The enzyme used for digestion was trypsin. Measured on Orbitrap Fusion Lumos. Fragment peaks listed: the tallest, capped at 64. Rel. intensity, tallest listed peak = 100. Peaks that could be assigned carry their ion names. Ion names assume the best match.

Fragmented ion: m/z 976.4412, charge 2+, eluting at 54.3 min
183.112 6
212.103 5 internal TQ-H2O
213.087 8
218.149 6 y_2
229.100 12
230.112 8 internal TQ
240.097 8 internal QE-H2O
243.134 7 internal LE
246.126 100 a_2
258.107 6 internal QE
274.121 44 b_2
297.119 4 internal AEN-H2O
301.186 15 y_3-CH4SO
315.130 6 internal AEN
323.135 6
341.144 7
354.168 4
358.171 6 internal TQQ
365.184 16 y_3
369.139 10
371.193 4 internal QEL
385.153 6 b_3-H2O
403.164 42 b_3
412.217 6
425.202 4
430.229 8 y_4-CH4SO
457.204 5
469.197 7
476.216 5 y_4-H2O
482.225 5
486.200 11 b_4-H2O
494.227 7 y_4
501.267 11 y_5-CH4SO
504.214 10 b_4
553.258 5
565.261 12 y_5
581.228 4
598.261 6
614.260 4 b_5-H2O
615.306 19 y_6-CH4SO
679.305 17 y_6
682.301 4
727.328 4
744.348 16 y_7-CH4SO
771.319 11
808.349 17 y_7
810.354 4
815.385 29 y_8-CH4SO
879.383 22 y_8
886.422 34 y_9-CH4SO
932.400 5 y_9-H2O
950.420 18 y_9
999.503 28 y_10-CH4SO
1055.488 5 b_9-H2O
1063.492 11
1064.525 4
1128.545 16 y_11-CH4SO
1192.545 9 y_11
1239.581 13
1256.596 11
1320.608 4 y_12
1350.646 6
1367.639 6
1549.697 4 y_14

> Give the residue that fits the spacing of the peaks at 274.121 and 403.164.
A difference of 129.043 is observed; it matches glutamate (E), residue mass 129.043.

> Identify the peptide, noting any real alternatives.
C[Carbamidomethyl]LETQQELAAENAEM[Oxidation]AK
Match confidence: firm, 99%
Alternative assignments: n/a

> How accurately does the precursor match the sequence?
Computed m/z 976.4404, giving +0.8 ppm error.